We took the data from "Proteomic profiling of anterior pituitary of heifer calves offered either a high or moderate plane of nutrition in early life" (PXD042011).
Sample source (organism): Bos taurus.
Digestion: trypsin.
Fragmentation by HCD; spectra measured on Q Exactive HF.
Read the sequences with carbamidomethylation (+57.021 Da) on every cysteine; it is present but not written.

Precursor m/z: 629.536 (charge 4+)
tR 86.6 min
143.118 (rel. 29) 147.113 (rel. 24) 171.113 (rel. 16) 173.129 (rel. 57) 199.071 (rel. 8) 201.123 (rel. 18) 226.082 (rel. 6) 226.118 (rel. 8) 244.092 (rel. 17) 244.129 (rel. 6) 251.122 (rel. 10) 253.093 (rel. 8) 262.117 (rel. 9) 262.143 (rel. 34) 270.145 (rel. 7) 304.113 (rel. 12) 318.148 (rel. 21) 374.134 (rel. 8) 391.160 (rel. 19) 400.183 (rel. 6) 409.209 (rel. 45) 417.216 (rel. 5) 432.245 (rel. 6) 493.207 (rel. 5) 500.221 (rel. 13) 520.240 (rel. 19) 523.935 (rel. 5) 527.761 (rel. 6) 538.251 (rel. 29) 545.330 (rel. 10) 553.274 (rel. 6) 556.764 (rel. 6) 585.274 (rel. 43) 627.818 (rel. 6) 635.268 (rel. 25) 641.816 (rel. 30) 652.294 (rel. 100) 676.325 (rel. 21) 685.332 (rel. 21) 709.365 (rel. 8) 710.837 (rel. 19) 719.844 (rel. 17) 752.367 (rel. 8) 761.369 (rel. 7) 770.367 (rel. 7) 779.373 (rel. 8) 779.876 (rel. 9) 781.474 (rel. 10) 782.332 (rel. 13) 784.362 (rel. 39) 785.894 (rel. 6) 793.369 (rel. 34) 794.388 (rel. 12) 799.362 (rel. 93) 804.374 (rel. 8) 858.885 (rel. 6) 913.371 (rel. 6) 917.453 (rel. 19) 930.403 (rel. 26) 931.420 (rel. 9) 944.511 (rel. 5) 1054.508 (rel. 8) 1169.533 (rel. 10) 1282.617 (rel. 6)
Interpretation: AVM(ox)VSHYIHDLSSEMFNEFDK
Confidence: 99%
Elemental formula: C111H163N27O36S2
Monoisotopic mass: 2514.1195 Da
Explained intensity: 80%
Precursor neutral mass: 2514.115 Da
Ions assigned:
- y1, 147.113
- y2, 262.143
- y3, 409.209
- y4, 538.251
- y5, 652.294
- y6, 799.362
- y6++, 400.183
- y7, 930.403
- b2, 171.113
- b3, 318.148
- b4, 417.216
- b7, 804.374
- b8, 917.453
- b9, 1054.508
- b9++, 527.761
- b10, 1169.533
- b10++, 585.274
- b11, 1282.617
- b11++, 641.816
- b12++, 685.332
- b14++, 793.369
- b15++, 858.885
- y2-H2O, 244.129
- y4-H2O, 520.240
- y5-NH3, 635.268
- y7-NH3, 913.371
- b12-H2O++, 676.325
- b13-H2O++, 719.844
- b14-H2O++, 784.362
- a2, 143.118
- LS-CO internal, 173.129
- LS internal, 201.123
- NE-H2O internal, 226.082
- NE internal, 244.092
- HD internal, 253.093
- FN internal, 262.117
- SSE internal, 304.113
- FNE internal, 391.160